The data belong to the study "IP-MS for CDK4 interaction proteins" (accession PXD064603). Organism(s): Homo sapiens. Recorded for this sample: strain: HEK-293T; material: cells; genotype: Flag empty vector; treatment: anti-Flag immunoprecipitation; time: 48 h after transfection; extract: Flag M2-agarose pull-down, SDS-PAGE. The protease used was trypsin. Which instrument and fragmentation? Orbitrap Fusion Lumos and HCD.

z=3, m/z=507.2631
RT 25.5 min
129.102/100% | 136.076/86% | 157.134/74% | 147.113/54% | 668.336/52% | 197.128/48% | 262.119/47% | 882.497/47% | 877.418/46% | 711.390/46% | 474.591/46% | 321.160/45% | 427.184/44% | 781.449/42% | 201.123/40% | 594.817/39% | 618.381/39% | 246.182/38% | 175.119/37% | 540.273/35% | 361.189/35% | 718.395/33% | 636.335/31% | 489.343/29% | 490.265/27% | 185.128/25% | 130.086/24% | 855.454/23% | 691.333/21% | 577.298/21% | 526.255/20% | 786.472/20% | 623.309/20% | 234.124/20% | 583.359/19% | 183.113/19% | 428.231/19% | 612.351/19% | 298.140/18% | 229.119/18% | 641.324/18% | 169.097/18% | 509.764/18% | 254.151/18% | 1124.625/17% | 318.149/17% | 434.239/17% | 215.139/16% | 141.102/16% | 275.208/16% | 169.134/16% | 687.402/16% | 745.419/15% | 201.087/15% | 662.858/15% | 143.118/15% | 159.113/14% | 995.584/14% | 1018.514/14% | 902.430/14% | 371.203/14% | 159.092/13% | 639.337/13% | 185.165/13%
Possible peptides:
#1 ALM[Oxidation]GLYHGQVLC[Propionamide]K - fairly high
Modified residues: oxidation on M3 and propionamide on C12 | Monoisotopic mass: 1518.7687 Da | Precursor error: -0.8 ppm | Explained intensity: 37% | Backbone bonds with an ion: 8 of 12 | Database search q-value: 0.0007 | Protein match: Trifunctional enzyme subunit alpha, mitochondrial (HADHA, P40939) | Organism: Homo sapiens | Precursor neutral mass: 1518.767 Da
Peak assignments:
129.102/100% = y1-H2O | 136.076/86% = Y immonium | 157.134/74% = a2 | 147.113/54% = y1 | 668.336/52% = y11^2+ | 197.128/48% = unknown | 262.119/47% = unknown | 882.497/47% = unknown | 877.418/46% = unknown | 711.390/46% = unknown | 474.591/46% = unknown | 321.160/45% = y2 | 427.184/44% = unknown | 781.449/42% = unknown | 201.123/40% = unknown | 594.817/39% = y10^2+ | 618.381/39% = unknown | 246.182/38% = unknown | 175.119/37% = unknown | 540.273/35% = unknown | 361.189/35% = unknown | 718.395/33% = y6 | 636.335/31% = y11-CH4SO^2+ | 489.343/29% = unknown | 490.265/27% = unknown | 185.128/25% = b2 | 130.086/24% = y1-NH3 | 855.454/23% = y7 | 691.333/21% = unknown | 577.298/21% = unknown | 526.255/20% = unknown | 786.472/20% = unknown | 623.309/20% = unknown | 234.124/20% = unknown | 583.359/19% = unknown | 183.113/19% = unknown | 428.231/19% = y7^2+ | 612.351/19% = unknown | 298.140/18% = unknown | 229.119/18% = unknown | 641.324/18% = unknown | 169.097/18% = unknown | 509.764/18% = y8^2+ | 254.151/18% = unknown | 1124.625/17% = unknown | 318.149/17% = internal LM[Oxidation]G | 434.239/17% = y3 | 215.139/16% = unknown | 141.102/16% = unknown | 275.208/16% = unknown | 169.134/16% = unknown | 687.402/16% = unknown | 745.419/15% = unknown | 201.087/15% = unknown | 662.858/15% = unknown | 143.118/15% = unknown | 159.113/14% = unknown | 995.584/14% = unknown | 1018.514/14% = y8 | 902.430/14% = unknown | 371.203/14% = unknown | 159.092/13% = unknown | 639.337/13% = unknown | 185.165/13% = unknown